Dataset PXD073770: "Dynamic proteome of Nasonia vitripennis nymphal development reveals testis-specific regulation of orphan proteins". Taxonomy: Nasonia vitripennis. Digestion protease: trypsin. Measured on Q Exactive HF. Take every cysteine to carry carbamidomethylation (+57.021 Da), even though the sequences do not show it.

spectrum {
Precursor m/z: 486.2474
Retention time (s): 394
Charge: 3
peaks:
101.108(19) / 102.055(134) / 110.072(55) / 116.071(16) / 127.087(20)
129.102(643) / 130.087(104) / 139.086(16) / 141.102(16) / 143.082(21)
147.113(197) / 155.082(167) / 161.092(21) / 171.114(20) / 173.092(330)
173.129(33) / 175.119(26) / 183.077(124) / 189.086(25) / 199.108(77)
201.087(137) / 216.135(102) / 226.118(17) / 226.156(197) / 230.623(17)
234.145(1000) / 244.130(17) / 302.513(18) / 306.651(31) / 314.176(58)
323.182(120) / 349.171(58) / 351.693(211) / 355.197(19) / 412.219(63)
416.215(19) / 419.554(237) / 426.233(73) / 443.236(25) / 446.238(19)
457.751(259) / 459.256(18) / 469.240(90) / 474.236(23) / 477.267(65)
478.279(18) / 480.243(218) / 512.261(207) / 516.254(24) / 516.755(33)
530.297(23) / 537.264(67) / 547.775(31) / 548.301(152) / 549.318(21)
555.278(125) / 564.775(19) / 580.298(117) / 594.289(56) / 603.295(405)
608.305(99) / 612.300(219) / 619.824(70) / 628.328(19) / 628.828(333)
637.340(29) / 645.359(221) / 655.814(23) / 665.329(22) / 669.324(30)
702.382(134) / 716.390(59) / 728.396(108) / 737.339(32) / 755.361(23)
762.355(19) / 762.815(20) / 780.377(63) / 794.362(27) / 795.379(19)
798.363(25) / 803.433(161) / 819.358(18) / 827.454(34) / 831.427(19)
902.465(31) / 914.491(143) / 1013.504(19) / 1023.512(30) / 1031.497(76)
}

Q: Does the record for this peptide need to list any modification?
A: No modifications to list.

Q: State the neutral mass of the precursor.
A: M = (m/z − 1.00728) × 3 = 1455.720 Da.

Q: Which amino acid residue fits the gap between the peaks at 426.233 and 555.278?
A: A residue mass of 129.043, that of glutamate (E), matches the observed gap of 129.045.

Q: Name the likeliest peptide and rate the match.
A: EAPKEAEGPAKDSK
Assignment confidence: 0.99

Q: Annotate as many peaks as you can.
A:
y1: 147.113
y2: 234.145
y3: 349.171
y4: 477.267
y5: 548.301
y6: 645.359
y6^2+: 323.182
y7: 702.382
y7^2+: 351.693
y8: 831.427
y8^2+: 416.215
y9: 902.465
y10: 1031.497
y10^2+: 516.254
y11^2+: 580.298
y12^2+: 628.828
y12^3+: 419.554
y13^3+: 443.236
b2: 201.087
b4: 426.233
b5: 555.278
b7: 755.361
b12^2+: 612.300
b13^2+: 655.814
y1-H2O: 129.102
y1-NH3: 130.087
y2-H2O: 216.135
y4-H2O: 459.256
y4-NH3^2+: 230.623
y5-H2O: 530.297
y6-NH3: 628.328
y6-H2O^2+: 314.176
y10-H2O: 1013.504
y12-H2O^2+: 619.824
b2-H2O: 183.077
b5-H2O: 537.264
b6-H2O: 608.305
b7-H2O: 737.339
b8-H2O: 794.362
b12-H2O^2+: 603.295
a1: 102.055
a2: 173.092
p-H2O^3+: 480.243
internal GP-CO: 127.087
internal GP: 155.082
internal GPA: 226.118
internal PK: 226.156
internal KD: 244.130
internal PKE: 355.197
internal PAKD: 412.219
Imm-K: 101.108